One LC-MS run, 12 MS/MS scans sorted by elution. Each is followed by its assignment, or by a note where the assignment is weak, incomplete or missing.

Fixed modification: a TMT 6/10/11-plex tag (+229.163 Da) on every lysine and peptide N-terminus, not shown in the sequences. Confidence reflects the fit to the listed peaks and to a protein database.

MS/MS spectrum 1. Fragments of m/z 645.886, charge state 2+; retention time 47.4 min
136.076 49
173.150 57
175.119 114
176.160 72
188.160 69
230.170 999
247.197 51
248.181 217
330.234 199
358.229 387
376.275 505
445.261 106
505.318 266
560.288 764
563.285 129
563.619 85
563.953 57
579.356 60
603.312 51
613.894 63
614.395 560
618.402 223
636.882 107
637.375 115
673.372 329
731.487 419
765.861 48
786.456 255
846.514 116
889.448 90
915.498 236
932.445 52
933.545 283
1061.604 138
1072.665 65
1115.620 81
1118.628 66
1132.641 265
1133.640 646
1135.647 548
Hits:
1) QSDLLEK (almost certain)
Calculated monoisotopic mass: 1289.7597 Da
Residues whose order the peaks leave open: none
Fragment ions: y1 +K (376.275), y2 +E (505.318), y3 +L (618.402), y4 +L (731.487), y5 +D (846.514), y6 +S (933.545), b1 +Q (358.229), b2 +S (445.261), b3 +D (560.288), b4 +L (673.372), b5 +L (786.456), b6 +E (915.498), a1 (330.234), p-H2O^2+ (636.882), p-NH3^2+ (637.375), intact tag (230.170)

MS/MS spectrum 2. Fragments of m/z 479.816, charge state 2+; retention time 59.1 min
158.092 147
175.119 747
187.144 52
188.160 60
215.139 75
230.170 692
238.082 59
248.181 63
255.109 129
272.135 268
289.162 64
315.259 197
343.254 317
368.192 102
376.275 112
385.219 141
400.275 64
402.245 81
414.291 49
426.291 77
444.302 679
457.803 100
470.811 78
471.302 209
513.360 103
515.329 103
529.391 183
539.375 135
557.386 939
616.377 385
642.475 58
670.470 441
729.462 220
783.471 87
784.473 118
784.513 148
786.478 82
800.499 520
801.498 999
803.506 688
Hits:
1) LTIGGLR (less likely)
2) LTLGGIR (less likely)
I/L variants: identical fragment masses.
Fragment ions, assuming the first: y1 +R (175.119), y4 +GGL (402.245), y5 +I (515.329), y6 +T (616.377), b1 +L (343.254), b2 +T (444.302), b3 +I (557.386), b6 +GGL (784.513), y1-NH3 (158.092), y4-NH3 (385.219), b2-H2O (426.291), b3-H2O (539.375), a1 (315.259), a3 (529.391), p-H2O^2+ (470.811), p-NH3^2+ (471.302), int(TI-CO) (187.144), int(TI) (215.139), intact tag (230.170)

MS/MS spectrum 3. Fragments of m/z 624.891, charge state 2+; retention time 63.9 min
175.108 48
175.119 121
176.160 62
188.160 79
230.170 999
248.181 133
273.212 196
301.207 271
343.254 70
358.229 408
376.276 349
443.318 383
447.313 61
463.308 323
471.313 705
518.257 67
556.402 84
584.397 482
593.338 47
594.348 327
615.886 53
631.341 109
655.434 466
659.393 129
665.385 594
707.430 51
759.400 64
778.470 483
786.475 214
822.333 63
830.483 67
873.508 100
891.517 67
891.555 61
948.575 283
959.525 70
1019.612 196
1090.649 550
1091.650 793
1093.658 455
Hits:
1) AVAIAMSK (about even)
2) VAAIAMSK (less likely)
The peaks leave doubt about the order of one residue pair.
Fragment ions, assuming the first: y1 +K (376.276), y2 +S (463.308), y3 +M (594.348), y4 +A (665.385), y5 +I (778.470), y7 +VA (948.575), b1 +A (301.207), b3 +VA (471.313), b4 +I (584.397), b5 +A (655.434), b6 +M (786.475), b7 +S (873.508), a1 (273.212), a3 (443.318), a4 (556.402), p-H2O^2+ (615.886), intact tag (230.170)

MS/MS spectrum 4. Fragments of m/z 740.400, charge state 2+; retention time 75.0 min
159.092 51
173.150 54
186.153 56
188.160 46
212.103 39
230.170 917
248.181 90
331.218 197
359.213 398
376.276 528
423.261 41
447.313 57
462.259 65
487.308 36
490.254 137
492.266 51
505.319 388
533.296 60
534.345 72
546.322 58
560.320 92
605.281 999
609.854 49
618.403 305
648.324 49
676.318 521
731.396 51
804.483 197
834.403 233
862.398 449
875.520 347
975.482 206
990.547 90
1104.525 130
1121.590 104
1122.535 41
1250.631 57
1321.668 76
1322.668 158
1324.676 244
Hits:
1) EMDAWIEK (almost certain)
Calculated monoisotopic mass: 1478.7845 Da
Residues whose order the peaks leave open: none
Fragment ions: y1 +K (376.276), y2 +E (505.319), y3 +I (618.403), y4 +W (804.483), y5 +A (875.520), y6 +D (990.547), y7 +M (1121.590), b1 +E (359.213), b2 +M (490.254), b3 +D (605.281), b4 +A (676.318), b5 +W (862.398), b6 +I (975.482), b7 +E (1104.525), y2-H2O (487.308), a1 (331.218), a2 (462.259), a4 (648.324), a5 (834.403), p-H2O^2+ (731.396), W immonium (159.092), intact tag (230.170)

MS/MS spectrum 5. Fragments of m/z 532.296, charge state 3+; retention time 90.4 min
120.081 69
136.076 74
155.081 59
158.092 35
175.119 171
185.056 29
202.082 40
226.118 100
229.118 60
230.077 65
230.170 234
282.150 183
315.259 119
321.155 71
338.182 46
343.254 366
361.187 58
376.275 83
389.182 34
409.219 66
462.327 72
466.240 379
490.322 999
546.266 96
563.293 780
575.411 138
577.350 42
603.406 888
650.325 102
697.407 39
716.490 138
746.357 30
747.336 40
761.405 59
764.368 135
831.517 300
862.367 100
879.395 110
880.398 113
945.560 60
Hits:
1) IFIIDNSPGAYR (almost certain)
Calculated monoisotopic mass: 1593.8718 Da
Residues whose order the peaks leave open: none
Fragment ions: y1 +R (175.119), y2 +Y (338.182), y3 +A (409.219), y4 +G (466.240), y5 +P (563.293), y5^2+ (282.150), y6 +S (650.325), y7 +N (764.368), y8 +D (879.395), b1 +I (343.254), b2 +F (490.322), b3 +I (603.406), b4 +I (716.490), b5 +D (831.517), b6 +N (945.560), y1-NH3 (158.092), y2-NH3 (321.155), y5-NH3 (546.266), y7-H2O (746.357), y7-NH3 (747.336), y8-NH3 (862.367), a1 (315.259), a2 (462.327), a3 (575.411), int(PG) (155.081), int(NS) (202.082), int(PGA) (226.118), int(ID) (229.118), int(DN) (230.077), int(PGAY) (389.182), F immonium (120.081), Y immonium (136.076), intact tag (230.170), y8 isotope (880.398)

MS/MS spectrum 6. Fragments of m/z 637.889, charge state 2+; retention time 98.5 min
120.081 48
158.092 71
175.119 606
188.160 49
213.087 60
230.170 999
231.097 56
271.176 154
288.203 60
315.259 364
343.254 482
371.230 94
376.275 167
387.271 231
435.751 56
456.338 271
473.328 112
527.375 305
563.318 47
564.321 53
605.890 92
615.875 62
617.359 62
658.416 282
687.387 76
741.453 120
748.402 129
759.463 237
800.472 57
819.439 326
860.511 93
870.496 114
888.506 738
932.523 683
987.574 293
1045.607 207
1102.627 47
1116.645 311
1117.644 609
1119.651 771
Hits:
1) ILAMTEVIR (almost certain)
Calculated monoisotopic mass: 1273.7631 Da
Residues whose order the peaks leave open: none
Fragment ions: y1 +R (175.119), y2 +I (288.203), y3 +V (387.271), y5 +TE (617.359), y6 +M (748.402), y7 +A (819.439), y8 +L (932.523), b1 +I (343.254), b2 +L (456.338), b3 +A (527.375), b4 +M (658.416), b5 +T (759.463), b6 +E (888.506), b7 +V (987.574), y1-NH3 (158.092), y2-NH3 (271.176), b5-H2O (741.453), b6-H2O (870.496), a1 (315.259), a6 (860.511), int(TE-H2O) (213.087), int(TE) (231.097), intact tag (230.170)

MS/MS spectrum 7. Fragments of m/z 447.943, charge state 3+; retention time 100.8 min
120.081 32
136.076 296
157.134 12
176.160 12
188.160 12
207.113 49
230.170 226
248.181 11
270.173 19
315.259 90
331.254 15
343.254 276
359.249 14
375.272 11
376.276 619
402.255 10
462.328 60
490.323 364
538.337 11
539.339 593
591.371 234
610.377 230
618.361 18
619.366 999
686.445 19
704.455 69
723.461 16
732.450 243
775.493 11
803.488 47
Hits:
1) LFELAYK (almost certain)
Calculated monoisotopic mass: 1340.8110 Da
Residues whose order the peaks leave open: none
Fragment ions: y1 +K (376.276), y2 +Y (539.339), y2^2+ (270.173), y3 +A (610.377), y4 +L (723.461), b1 +L (343.254), b2 +F (490.323), b3 +E (619.366), b4 +L (732.450), b5 +A (803.488), y1-NH3 (359.249), a1 (315.259), a2 (462.328), a3 (591.371), a4 (704.455), a5 (775.493), F immonium (120.081), Y immonium (136.076), intact tag (230.170)

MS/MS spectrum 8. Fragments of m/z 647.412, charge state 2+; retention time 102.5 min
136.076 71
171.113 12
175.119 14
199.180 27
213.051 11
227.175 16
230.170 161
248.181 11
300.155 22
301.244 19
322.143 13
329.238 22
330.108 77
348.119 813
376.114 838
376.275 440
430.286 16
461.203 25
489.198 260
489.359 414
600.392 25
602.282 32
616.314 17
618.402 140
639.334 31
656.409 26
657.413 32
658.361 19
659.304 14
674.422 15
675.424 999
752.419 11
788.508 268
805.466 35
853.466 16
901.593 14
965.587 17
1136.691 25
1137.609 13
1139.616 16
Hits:
1) ISFLDIK (less likely)
Fragment ions: y1 +K (376.275), y2 +I (489.359), b2 +IS (430.286), b5 +FLD (805.466), intact tag (230.170)
Another precursor seems to contribute: FFDITPIGR (2+), giving y1 (175.119), b3 (639.334), y6 (656.409), b4 (752.419), b5 (853.466)

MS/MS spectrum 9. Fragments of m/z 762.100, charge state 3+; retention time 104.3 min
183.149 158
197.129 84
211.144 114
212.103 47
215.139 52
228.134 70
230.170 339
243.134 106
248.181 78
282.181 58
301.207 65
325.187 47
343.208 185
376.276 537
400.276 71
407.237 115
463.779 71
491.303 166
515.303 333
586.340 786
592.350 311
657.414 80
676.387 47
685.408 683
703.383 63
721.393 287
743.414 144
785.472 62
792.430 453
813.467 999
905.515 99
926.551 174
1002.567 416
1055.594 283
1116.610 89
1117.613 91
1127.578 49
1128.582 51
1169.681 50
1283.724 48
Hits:
1) AVDAVQIEINPLAETDK (almost certain)
Calculated monoisotopic mass: 2283.2728 Da
Residues whose order the peaks leave open: none
Fragment ions: y1 +K (376.276), y2 +D (491.303), y3 +T (592.350), y4 +E (721.393), y5 +A (792.430), y6 +L (905.515), y7 +P (1002.567), y8 +N (1116.610), b1 +A (301.207), b2 +V (400.276), b3 +D (515.303), b4 +A (586.340), b5 +V (685.408), b6 +Q (813.467), b7 +I (926.551), b8 +E (1055.594), y4-H2O (703.383), a5 (657.414), a6 (785.472), int(PL-CO) (183.149), int(PL) (211.144), int(NP) (212.103), int(IE-CO) (215.139), int(VQ) (228.134), int(IE) (243.134), int(PLA) (282.181), int(INP) (325.187), intact tag (230.170), y8 isotope (1117.613)

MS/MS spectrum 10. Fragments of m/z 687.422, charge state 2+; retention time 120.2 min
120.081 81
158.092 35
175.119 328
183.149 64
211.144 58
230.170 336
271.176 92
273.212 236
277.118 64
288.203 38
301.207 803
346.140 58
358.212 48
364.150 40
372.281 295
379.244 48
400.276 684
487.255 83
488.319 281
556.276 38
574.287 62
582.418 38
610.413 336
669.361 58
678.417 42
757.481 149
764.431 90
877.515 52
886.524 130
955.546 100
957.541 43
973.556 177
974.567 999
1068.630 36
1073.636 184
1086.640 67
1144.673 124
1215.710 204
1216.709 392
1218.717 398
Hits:
1) AVPIFESLIR (almost certain)
Calculated monoisotopic mass: 1372.8281 Da
Residues whose order the peaks leave open: none
Fragment ions: y1 +R (175.119), y2 +I (288.203), y4 +SL (488.319), y6 +FE (764.431), y7 +I (877.515), y8 +P (974.567), y9 +V (1073.636), b1 +A (301.207), b2 +V (400.276), b4 +PI (610.413), b5 +F (757.481), b6 +E (886.524), b7 +S (973.556), b8 +L (1086.640), y1-NH3 (158.092), y2-NH3 (271.176), y8-NH3 (957.541), b7-H2O (955.546), b8-H2O (1068.630), a1 (273.212), a2 (372.281), a4 (582.418), p-H2O^2+ (678.417), int(PI-CO) (183.149), int(PI) (211.144), int(FE) (277.118), int(FES-H2O) (346.140), int(PIF) (358.212), int(FES) (364.150), int(PIFE) (487.255), int(PIFES) (574.287), F immonium (120.081), intact tag (230.170)

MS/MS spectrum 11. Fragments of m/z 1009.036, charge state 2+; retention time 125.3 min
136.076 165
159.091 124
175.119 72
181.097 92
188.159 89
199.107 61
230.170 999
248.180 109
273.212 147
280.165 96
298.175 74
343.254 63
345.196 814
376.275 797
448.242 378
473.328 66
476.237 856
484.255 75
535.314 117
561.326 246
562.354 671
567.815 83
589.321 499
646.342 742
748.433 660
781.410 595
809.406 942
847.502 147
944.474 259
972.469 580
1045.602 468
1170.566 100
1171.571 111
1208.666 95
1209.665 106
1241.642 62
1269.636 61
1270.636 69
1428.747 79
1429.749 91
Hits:
1) DMIGYYPTVWWK (almost certain)
Calculated monoisotopic mass: 2016.0585 Da
Residues whose order the peaks leave open: P7-T8
Fragment ions: y1 +K (376.275), y2 +W (562.354), y3 +W (748.433), y4 +V (847.502), y6 +PT (1045.602), y7 +Y (1208.666), y9 +GY (1428.747), b1 +D (345.196), b2 +M (476.237), b3 +I (589.321), b4 +G (646.342), b5 +Y (809.406), b6 +Y (972.469), b8 +PT (1170.566), b9 +V (1269.636), a2 (448.242), a3 (561.326), a5 (781.410), a6 (944.474), a9 (1241.642), int(PT-H2O) (181.097), int(PT) (199.107), int(PTV-H2O) (280.165), int(PTV) (298.175), int(PTVW) (484.255), Y immonium (136.076), W immonium (159.091), intact tag (230.170), b8 isotope (1171.571), y7 isotope (1209.665), b9 isotope (1270.636), y9 isotope (1429.749)

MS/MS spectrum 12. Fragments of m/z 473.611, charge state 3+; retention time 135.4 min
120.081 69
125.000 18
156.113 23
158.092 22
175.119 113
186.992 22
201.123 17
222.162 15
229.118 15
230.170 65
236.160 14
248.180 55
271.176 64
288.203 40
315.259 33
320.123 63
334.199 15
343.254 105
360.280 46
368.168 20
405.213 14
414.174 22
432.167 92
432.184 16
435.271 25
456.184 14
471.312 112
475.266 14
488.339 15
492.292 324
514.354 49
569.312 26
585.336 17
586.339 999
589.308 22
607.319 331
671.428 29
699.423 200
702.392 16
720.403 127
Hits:
1) LQDLLDGFIR (almost certain)
Calculated monoisotopic mass: 1417.8132 Da
Residues whose order the peaks leave open: none
Fragment ions: y1 +R (175.119), y2 +I (288.203), y3 +F (435.271), y4 +G (492.292), y5 +D (607.319), y6 +L (720.403), b1 +L (343.254), b2 +Q (471.312), b3 +D (586.339), b4 +L (699.423), y1-NH3 (158.092), y2-NH3 (271.176), y4-NH3 (475.266), y5-H2O (589.308), y6-H2O (702.392), b3-NH3 (569.312), a1 (315.259), a4 (671.428), int(DL-CO) (201.123), int(DL) (229.118), int(DGF) (320.123), F immonium (120.081), intact tag (230.170)

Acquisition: The sample was prepared from Drosophila melanogaster. Sample details: run type: fraction series; strain: w1118; material: thorax (skeletal muscle), male; mixed conditions: age 1 week and 8 weeks; fraction: 12. Digestion enzyme: trypsin. The measurements used Orbitrap Fusion as the mass spectrometer and HCD for fragmentation.